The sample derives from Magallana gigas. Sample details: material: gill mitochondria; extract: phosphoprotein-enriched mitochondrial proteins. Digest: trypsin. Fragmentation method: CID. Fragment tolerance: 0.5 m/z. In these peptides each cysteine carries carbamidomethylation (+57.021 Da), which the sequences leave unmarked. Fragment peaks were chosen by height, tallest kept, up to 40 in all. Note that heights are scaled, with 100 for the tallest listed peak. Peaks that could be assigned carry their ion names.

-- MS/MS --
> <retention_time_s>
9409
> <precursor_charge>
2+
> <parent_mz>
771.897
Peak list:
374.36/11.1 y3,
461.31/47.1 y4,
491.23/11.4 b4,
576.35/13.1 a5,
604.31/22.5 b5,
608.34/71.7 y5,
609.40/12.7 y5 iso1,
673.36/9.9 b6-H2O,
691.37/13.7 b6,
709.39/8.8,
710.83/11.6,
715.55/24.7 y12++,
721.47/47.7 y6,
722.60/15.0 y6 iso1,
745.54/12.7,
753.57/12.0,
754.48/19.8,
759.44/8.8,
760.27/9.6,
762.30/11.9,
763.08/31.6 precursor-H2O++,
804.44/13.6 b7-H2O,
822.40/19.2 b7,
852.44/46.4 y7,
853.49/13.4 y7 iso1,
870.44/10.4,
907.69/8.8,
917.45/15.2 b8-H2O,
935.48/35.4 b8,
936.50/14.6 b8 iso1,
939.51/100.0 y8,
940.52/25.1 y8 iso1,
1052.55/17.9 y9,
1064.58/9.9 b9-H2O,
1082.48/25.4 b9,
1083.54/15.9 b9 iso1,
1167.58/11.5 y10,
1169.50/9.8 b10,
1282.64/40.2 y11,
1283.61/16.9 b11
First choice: LFDDLSMLFSNLK (firm)
Modifications: none; Formula: C71H111N15O21S; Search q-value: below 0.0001; Neutral mass: 1541.779 Da; Residues whose order the peaks leave open: L12-K13